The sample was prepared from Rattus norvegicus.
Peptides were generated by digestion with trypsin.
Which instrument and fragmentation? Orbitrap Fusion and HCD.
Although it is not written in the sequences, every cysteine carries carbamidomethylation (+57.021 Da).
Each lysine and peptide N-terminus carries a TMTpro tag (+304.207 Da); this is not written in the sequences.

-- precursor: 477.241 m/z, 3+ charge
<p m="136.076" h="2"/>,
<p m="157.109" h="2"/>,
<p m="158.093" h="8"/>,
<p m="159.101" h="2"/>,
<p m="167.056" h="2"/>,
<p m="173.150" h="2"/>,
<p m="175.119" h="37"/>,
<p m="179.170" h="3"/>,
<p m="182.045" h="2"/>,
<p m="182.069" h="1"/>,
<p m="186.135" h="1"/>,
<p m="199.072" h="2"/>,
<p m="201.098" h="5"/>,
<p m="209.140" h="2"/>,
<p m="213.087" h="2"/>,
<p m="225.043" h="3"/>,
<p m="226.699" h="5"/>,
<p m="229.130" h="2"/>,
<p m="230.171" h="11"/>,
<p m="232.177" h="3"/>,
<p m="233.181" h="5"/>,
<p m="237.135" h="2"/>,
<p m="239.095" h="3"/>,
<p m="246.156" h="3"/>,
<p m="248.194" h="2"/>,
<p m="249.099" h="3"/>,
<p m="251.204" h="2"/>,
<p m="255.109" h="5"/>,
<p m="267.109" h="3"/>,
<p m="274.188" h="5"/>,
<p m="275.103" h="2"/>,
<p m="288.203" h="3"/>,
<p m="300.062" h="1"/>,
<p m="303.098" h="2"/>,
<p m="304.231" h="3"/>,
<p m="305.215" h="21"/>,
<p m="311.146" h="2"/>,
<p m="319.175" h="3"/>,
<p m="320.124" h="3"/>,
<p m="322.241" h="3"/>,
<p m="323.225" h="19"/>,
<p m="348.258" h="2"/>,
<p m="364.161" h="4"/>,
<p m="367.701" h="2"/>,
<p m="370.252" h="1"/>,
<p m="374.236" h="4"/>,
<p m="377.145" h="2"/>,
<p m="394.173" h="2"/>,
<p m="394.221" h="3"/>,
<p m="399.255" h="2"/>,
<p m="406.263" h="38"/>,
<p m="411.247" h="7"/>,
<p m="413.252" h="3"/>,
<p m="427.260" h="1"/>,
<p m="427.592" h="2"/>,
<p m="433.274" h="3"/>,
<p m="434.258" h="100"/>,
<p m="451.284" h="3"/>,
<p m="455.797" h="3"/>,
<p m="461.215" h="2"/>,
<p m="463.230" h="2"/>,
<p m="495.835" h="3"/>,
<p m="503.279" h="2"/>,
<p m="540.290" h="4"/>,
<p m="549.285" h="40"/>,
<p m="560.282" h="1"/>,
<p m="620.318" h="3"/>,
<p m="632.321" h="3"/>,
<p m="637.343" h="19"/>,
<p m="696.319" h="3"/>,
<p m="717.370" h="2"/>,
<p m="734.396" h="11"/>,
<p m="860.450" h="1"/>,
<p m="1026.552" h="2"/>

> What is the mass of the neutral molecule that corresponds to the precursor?
1428.701 Da, obtained as 3 × (m/z − 1.00728).

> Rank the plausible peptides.
EDM[+15.9949]PPEHVR
Conf.: 0.99
Close rivals: n/a

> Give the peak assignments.
y1+ 175.119, y2+ 274.188, y3+ 411.247, y4+ 540.290, y5+ 637.343, y5++ 319.175, y6+ 734.396, y6++ 367.701, b1+ 434.258, b2+ 549.285, b3+ 696.319, y1-H2O+ 157.109, y1-NH3+ 158.093, y3-NH3+ 394.221, y5-NH3+ 620.318, y6-NH3+ 717.370, b3-CH4SO+ 632.321, a1+ 406.263, internal HV-CO 209.140, internal HV 237.135, internal EH-H2O 249.099, internal EH 267.109, internal PEH 364.161, internal PPEH 461.215, internal PEHV 463.230, internal PPEHV 560.282, cleaved tag 305.215

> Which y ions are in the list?
y1, y2, y3, y4, y5 and y6.

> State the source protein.
Pre-mRNA-processing-splicing factor 8 (Prpf8, G3V6H2), residues 59 to 67.

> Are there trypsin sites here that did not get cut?
There are none.